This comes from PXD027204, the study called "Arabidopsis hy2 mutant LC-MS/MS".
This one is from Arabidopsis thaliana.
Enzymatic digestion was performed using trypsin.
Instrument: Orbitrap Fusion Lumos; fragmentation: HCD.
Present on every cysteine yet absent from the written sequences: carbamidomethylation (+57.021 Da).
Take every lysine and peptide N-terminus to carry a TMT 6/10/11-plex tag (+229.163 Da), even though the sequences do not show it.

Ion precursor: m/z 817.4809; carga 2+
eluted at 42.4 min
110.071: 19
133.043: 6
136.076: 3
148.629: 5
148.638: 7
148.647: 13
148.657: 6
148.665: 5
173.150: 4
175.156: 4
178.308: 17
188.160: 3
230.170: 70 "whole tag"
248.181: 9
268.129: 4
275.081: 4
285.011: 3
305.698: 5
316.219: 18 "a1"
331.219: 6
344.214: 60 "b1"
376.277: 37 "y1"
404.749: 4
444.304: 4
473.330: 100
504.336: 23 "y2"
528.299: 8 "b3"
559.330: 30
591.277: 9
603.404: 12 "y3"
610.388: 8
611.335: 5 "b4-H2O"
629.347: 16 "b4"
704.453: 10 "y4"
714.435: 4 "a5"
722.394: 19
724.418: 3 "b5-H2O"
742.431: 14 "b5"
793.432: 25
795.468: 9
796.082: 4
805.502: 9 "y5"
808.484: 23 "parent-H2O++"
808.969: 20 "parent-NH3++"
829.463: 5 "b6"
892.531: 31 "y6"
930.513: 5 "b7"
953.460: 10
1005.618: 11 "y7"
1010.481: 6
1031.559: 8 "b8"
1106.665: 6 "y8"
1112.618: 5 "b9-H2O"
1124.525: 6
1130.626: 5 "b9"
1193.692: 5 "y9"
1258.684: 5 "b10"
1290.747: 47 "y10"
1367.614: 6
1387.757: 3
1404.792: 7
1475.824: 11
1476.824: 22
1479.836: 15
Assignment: NPSTISTTVQK
Probability correct: 99%
Formula: C65[13C]8H126N16[15N]2O23; Mass error: +1.2 ppm; Backbone bonds with an ion: 10 of 10; Neutral mass: 1632.947 Da; Stretches of unproven order: none
Another precursor seems to contribute: TLDYACGNGADCNPTHPK, 3+, precursor 817.06. Ions: b2 444.30, y2 473.33, b3 559.33, y3 610.39, b4 722.39, b5 793.43, b6 953.46, b7 1010.48, b8 1124.53, b11 1367.61